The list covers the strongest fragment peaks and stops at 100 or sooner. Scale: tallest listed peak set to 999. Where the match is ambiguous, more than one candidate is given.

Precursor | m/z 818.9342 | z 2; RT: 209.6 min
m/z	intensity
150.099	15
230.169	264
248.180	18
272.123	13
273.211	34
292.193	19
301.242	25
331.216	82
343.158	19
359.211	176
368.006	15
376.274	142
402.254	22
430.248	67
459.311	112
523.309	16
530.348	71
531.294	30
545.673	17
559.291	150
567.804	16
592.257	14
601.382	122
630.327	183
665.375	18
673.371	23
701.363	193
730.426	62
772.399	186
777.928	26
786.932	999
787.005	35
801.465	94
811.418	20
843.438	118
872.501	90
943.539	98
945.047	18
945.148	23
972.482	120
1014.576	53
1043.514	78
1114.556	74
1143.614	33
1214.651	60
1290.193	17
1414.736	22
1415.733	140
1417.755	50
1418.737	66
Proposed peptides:
* (tmt)-EAEAAAAEAAM(ox)K(tmt): 99%
Modified residues: a TMT 6/10/11-plex tag on the N-terminus, oxidation on M11 and a TMT 6/10/11-plex tag on K12 | Chemical formula: C63[13C]8H119N15[15N]2O24S | Calculated monoisotopic mass: 1635.8544 Da | Precursor mass error: -0.3 ppm | Cleavages seen: 11 of 11 | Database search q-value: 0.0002 | From protein: adenylate kinase (CHLRE_12g519950v5, A0A2K3D425) | Protein positions: 925-936
What each peak is:
ion	m/z
cleaved tag	230.169
internal AEA	272.123
a1	331.216
internal AEAA	343.158
b1	359.211
y1	376.274
a2	402.254
b2	430.248
y2-CH4SO	459.311
y2	523.309
y3-CH4SO	530.348
a3	531.294
b3	559.291
y4-CH4SO	601.382
b4	630.327
a5	673.371
b5	701.363
y5-CH4SO	730.426
b6	772.399
parent-CH4SO 2+	786.932
y6-CH4SO	801.465
b7	843.438
y7-CH4SO	872.501
y8-CH4SO	943.539
b8	972.482
y9-CH4SO	1014.576
b9	1043.514
b10	1114.556
y10-CH4SO	1143.614
y11-CH4SO	1214.651

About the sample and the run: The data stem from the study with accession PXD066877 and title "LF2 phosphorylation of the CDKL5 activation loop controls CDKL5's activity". The sample was sourced from Chlamydomonas reinhardtii. The sample: method: TMT 6-plex, Q Exactive Plus. Protease: trypsin. The method of fragmentation was HCD.